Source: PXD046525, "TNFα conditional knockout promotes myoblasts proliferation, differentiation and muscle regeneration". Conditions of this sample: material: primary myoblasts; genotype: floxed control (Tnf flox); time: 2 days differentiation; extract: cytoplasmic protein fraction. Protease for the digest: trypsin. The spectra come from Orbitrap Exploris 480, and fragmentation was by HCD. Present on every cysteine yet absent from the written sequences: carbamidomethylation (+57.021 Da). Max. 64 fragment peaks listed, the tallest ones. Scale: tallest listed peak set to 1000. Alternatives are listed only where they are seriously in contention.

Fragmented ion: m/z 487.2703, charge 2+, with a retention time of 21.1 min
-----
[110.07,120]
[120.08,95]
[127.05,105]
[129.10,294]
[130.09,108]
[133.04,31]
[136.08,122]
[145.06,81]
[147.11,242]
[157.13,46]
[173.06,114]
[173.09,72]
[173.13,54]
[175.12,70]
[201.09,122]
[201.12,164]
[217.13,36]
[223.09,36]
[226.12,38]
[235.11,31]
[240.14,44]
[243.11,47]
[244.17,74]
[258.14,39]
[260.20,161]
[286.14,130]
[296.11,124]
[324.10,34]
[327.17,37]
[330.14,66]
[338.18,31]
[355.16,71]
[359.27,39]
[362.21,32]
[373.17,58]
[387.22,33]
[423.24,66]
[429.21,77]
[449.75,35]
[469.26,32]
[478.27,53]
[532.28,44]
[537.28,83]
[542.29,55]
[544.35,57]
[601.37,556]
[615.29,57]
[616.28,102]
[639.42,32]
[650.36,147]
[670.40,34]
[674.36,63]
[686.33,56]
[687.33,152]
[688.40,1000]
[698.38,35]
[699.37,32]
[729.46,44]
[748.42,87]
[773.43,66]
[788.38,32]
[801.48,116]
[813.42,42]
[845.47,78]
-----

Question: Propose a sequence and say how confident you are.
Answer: GDLSGGQVLK (prob. 99%)

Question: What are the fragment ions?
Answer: y1-H2O+ 129.10, y1-NH3+ 130.09, a2+ 145.06, y1+ 147.11, b2+ 173.06, LS-CO internal 173.13, LS internal 201.12, GGQ internal 243.11, a3+ 258.14, y2+ 260.20, b3+ 286.14, SGGQ internal 330.14, b4-H2O+ 355.16, y3+ 359.27, b4+ 373.17, y9-H2O++ 449.75, p-H2O++ 478.27, y5+ 544.35, y6+ 601.37, y7-H2O+ 670.40, y7+ 688.40, y8+ 801.48

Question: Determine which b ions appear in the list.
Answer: b2, b3 and b4.

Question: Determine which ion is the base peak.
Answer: The annotation at m/z 688.40 is y7+, which stands for the last 7 residues (SGGQVLK), charge 1+.

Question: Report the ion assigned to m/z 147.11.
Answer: m/z 147.11 is identified as y1+, representing the last residue (K), charge 1+.